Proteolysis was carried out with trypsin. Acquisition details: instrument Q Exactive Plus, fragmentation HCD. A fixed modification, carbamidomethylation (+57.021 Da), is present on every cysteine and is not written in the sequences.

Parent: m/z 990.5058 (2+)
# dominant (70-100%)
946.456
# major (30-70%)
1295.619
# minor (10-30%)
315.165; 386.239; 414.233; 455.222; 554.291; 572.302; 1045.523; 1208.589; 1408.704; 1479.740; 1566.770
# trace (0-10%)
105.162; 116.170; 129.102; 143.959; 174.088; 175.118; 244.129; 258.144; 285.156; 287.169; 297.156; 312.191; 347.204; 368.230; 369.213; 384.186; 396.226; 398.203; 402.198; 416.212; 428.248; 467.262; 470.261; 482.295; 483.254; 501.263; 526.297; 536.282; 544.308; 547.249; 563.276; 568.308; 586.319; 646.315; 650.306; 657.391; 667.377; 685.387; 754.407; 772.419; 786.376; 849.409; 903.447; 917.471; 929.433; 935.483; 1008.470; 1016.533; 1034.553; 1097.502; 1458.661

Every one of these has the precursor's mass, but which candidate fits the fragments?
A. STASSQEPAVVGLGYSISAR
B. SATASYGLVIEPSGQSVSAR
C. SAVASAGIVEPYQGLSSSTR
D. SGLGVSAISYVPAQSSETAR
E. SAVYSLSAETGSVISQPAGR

D
Matched b and y ions: 1 for A, 1 for B, 3 for C, 21 for D and 2 for E.

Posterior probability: 99%
Assigned peaks:
m/z 175.118: y1
m/z 244.129: internal-GVS
m/z 258.144: b3
m/z 287.169: a4
m/z 297.156: b4-H2O
m/z 315.165: b4
m/z 347.204: y3
m/z 384.186: internal-PAQS
m/z 386.239: a5
m/z 396.226: b5-H2O
m/z 414.233: b5
m/z 483.254: b6-H2O
m/z 501.263: b6
m/z 544.308: a7
m/z 554.291: b7-H2O
m/z 563.276: y5
m/z 572.302: b7
m/z 650.306: y6
m/z 657.391: a8
m/z 667.377: b8-H2O
m/z 685.387: b8
m/z 754.407: b9-H2O
m/z 772.419: b9
m/z 849.409: y8
m/z 917.471: b10-H2O
m/z 929.433: y9-NH3
m/z 935.483: b10
m/z 946.456: y9
m/z 1016.533: b11-H2O
m/z 1034.553: b11
m/z 1045.523: y10
m/z 1208.589: y11
m/z 1295.619: y12
m/z 1408.704: y13
m/z 1479.740: y14
m/z 1566.770: y15